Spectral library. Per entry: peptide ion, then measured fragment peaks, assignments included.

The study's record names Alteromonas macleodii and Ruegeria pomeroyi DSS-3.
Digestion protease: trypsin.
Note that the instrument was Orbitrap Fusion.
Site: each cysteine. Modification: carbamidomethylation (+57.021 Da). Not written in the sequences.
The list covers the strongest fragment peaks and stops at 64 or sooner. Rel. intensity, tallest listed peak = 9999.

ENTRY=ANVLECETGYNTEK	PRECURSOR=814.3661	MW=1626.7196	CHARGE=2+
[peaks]
152.056 | 493,
158.092 | 503 a2,
167.117 | 106,
169.061 | 1143 b2-NH3,
171.112 | 120,
175.118 | 763,
185.164 | 776 VL-CO internal,
186.087 | 9999 b2,
186.121 | 886 NV-CO internal,
198.087 | 121 NT-H2O internal,
199.071 | 156,
204.134 | 171,
213.086 | 167,
213.159 | 422 VL internal,
214.118 | 649 NV internal,
215.139 | 226 LE-CO internal,
216.097 | 188 NT internal,
235.700 | 126,
237.123 | 145,
240.097 | 140,
240.133 | 1045,
243.133 | 627 LE internal,
257.124 | 167,
257.160 | 1171 a3,
258.144 | 237 y2-H2O,
268.128 | 143 b3-NH3,
272.069 | 262 EC-H2O internal,
282.143 | 136,
285.155 | 5205 b3,
290.079 | 569 EC internal,
315.130 | 203,
327.201 | 154 NVL internal,
345.138 | 148 NTE internal,
353.217 | 726,
369.177 | 159,
370.244 | 241 a4,
377.202 | 841 y3,
398.239 | 280 b4,
401.112 | 867,
436.183 | 200 TGYN internal,
474.224 | 167 y4-NH3,
491.247 | 1511 y4,
527.281 | 223 b5,
559.182 | 270,
568.751 | 191,
654.307 | 610 y5,
684.350 | 232,
711.331 | 1460 y6,
743.481 | 437,
812.381 | 1537 y7,
887.455 | 657,
941.420 | 1192 y8,
944.485 | 1203,
1057.562 | 698,
1084.442 | 282,
1101.453 | 2859 y9,
1120.463 | 195 b10-NH3,
1137.509 | 251,
1212.483 | 1009 y10-H2O,
1213.470 | 553 y10-NH3,
1230.488 | 3169 y10,
1330.662 | 200,
1343.574 | 2346 y11,
1529.254 | 216
Assignment confidence: 99%

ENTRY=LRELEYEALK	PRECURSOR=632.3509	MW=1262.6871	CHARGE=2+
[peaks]
169.133 | 5878,
172.072 | 804,
175.119 | 1781,
197.128 | 5015,
218.150 | 2545,
229.118 | 657,
230.077 | 705,
232.140 | 636,
243.133 | 664,
253.165 | 1282 b2-NH3,
260.197 | 2792 y2,
288.202 | 619,
293.112 | 713,
331.234 | 1912 y3,
357.159 | 1235,
365.218 | 1711,
373.220 | 1432,
382.209 | 666 b3-NH3,
399.235 | 833 b3,
467.237 | 907 b7 2+,
485.208 | 866,
508.289 | 2409,
545.276 | 632,
577.276 | 1427,
583.268 | 5071,
613.329 | 2510,
623.322 | 1420,
641.362 | 2972 b5,
644.347 | 957,
652.328 | 667,
668.301 | 671,
672.335 | 1836,
684.366 | 985,
736.851 | 846,
752.357 | 829,
753.385 | 1045,
771.401 | 1216,
796.354 | 721,
801.383 | 715,
804.424 | 2280 b6,
807.411 | 1917,
809.378 | 4359,
872.446 | 1668,
900.440 | 7009,
905.473 | 1612 a7,
909.440 | 926,
920.496 | 619,
933.466 | 5929 b7,
952.383 | 745,
955.522 | 615,
969.408 | 9999,
976.508 | 2666 a8,
1004.504 | 7642 b8,
1019.517 | 1424,
1047.511 | 2266,
1068.476 | 4912,
1089.594 | 3093 a9,
1090.572 | 3400,
1091.560 | 926,
1095.540 | 664,
1117.589 | 2814 b9,
1118.564 | 3103,
1135.590 | 826,
1165.525 | 1417
Assignment confidence: 99%

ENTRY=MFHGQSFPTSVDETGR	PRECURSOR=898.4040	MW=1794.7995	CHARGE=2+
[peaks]
158.092 | 519 y1-NH3,
175.119 | 3159 y1,
195.088 | 2467 HG internal,
205.096 | 970,
251.122 | 729 a2,
285.134 | 987 FH internal,
305.136 | 925,
323.145 | 1460 HGQ internal,
333.189 | 1662 y3,
370.150 | 1272,
372.186 | 605,
398.164 | 2397 b3-H2O,
404.190 | 568,
410.179 | 649 HGQS internal,
416.174 | 6181 b3,
433.210 | 873 SFPT internal,
457.278 | 1031,
462.230 | 3418 y4,
473.196 | 1296 b4,
475.224 | 1987,
490.222 | 1133,
535.224 | 657,
539.237 | 992,
557.246 | 805,
573.260 | 565 a5,
577.258 | 1055 y5,
590.252 | 1017,
601.255 | 1878 b5,
628.324 | 735,
670.274 | 829 b6-H2O,
678.747 | 553,
688.281 | 1327 b6,
689.303 | 535,
704.296 | 2308,
750.347 | 983 y14-H2O 2+,
750.841 | 1028 y14-NH3 2+,
759.351 | 4838 y14 2+,
763.358 | 984 y7,
807.360 | 583,
815.367 | 538,
817.343 | 1163 b7-H2O,
833.393 | 544,
835.345 | 1214,
864.410 | 623 y8,
867.356 | 2304,
889.898 | 878 prec-NH3 2+,
944.425 | 630 y9-NH3,
961.456 | 9999 y9,
982.385 | 2397,
1095.472 | 527,
1108.526 | 3076 y10,
1152.482 | 1148,
1171.608 | 1201,
1195.555 | 4985 y11,
1299.555 | 2920,
1306.589 | 1400 y12-NH3,
1307.608 | 660,
1323.613 | 1844 y12,
1328.702 | 521,
1363.613 | 1063 y13-NH3,
1380.637 | 8222 y13,
1397.720 | 8896,
1398.696 | 880,
1520.724 | 676
Assignment confidence: 99%

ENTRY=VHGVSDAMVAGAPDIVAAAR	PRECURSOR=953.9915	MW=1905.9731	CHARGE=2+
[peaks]
166.061 | 2812,
175.119 | 1909 y1,
195.088 | 872 HG internal,
203.084 | 295 AM internal,
209.139 | 1639 a2,
213.087 | 288 PD internal,
220.108 | 2607,
237.134 | 9999 b2,
246.155 | 704 y2,
276.145 | 379 b3-H2O,
294.156 | 7323 b3,
300.158 | 257,
302.154 | 282 AMV internal,
317.193 | 374 y3,
322.150 | 332,
365.228 | 1683 a4,
388.229 | 674 y4,
393.224 | 2744 b4,
462.245 | 310 b5-H2O,
480.255 | 674 b5,
487.297 | 779 y5,
496.219 | 693,
567.247 | 226,
577.271 | 387 b6-H2O,
595.283 | 1451 b6,
600.381 | 4040 y6,
638.327 | 316 a7,
648.311 | 238 b7-H2O,
660.297 | 287,
666.317 | 2783 b7,
678.345 | 321,
721.365 | 357,
769.366 | 649 a8,
779.344 | 381 b8-H2O,
797.362 | 3222 b8,
812.458 | 3061 y8,
868.417 | 648,
883.491 | 792 y9,
895.467 | 292,
896.429 | 2267 b9,
904.459 | 1857 y19 2+,
906.004 | 1405,
936.474 | 760,
940.519 | 5161 y10,
944.454 | 313,
945.998 | 312,
967.461 | 1061 b10,
1011.558 | 7363 y11,
1024.484 | 345 b11,
1055.620 | 673,
1056.604 | 369,
1095.527 | 1094 b12,
1110.626 | 4179 y12,
1185.608 | 715,
1186.616 | 742,
1241.659 | 2995 y13,
1312.705 | 2612 y14,
1341.691 | 395,
1367.672 | 312,
1368.666 | 316,
1427.735 | 1467 y15,
1514.756 | 4563 y16,
1613.837 | 847 y17,
1670.848 | 5849 y18
Assignment confidence: 99%